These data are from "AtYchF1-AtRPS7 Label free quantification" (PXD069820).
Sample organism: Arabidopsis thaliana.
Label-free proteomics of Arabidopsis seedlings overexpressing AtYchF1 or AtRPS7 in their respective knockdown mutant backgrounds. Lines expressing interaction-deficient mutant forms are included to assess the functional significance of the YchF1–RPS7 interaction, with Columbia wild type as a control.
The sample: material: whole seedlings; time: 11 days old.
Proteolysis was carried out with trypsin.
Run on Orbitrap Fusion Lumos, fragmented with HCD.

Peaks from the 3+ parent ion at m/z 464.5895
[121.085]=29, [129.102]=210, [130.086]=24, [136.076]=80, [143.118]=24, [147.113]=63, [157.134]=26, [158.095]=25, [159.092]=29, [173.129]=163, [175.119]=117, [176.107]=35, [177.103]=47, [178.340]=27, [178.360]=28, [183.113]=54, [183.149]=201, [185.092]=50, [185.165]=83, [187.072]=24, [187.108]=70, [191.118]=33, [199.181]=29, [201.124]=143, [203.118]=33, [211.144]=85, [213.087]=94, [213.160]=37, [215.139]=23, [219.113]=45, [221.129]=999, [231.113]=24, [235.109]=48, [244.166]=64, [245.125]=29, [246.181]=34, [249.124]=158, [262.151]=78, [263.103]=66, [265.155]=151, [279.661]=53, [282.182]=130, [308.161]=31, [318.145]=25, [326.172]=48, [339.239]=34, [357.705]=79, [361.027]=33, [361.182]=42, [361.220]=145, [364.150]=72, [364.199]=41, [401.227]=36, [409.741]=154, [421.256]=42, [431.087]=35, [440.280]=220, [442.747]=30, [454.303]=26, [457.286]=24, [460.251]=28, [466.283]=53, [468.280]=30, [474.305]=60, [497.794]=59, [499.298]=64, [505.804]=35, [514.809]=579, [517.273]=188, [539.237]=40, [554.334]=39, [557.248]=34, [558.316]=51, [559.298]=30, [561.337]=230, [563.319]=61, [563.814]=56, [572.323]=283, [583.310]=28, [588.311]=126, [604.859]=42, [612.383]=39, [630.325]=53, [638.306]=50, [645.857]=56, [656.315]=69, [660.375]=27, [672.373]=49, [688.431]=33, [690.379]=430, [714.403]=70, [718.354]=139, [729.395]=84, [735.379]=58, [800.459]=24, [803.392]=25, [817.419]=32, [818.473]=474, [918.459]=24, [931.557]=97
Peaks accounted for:
* 158.095 = y1-NH3
* 173.129 = internal SI-CO
* 175.119 = y1
* 183.113 = internal SI-H2O
* 183.149 = internal PI-CO
* 185.092 = internal DP-CO
* 185.165 = internal IV-CO
* 187.108 = internal VS
* 201.124 = internal SI
* 211.144 = internal PI
* 213.087 = internal DP
* 213.160 = internal IV
* 221.129 = a2
* 231.113 = b2-H2O
* 235.109 = internal FD-CO
* 245.125 = y2-NH3
* 249.124 = b2
* 262.151 = y2
* 263.103 = internal FD
* 326.172 = internal DPI
* 339.239 = internal PIK
* 361.220 = y3
* 364.150 = b3
* 401.227 = y7-NH3++
* 409.741 = y7++
* 466.283 = y8++
* 468.280 = internal PIKE
* 474.305 = y4
* 505.804 = y9-H2O++
* 514.809 = y9++
* 561.337 = y5
* 563.319 = y10-H2O++
* 563.814 = y10-NH3++
* 572.323 = y10++
* 645.857 = y11++
* 672.373 = y6-H2O
* 690.379 = y6
* 800.459 = y7-H2O
* 818.473 = y7
* 918.459 = b8
* 931.557 = y8
ID: TFDPIKESIVSR
Conf.: near certain
Also possible: none close
Modifications: none; Elemental formula: C62H102N16O20; Monoisotopic mass: 1390.7456 Da; Matched intensity: 63%; Bond coverage: 11 of 11; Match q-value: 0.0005; Species: Arabidopsis thaliana; Measured neutral mass: 1390.747 Da; Order not fixed by the main ion series: none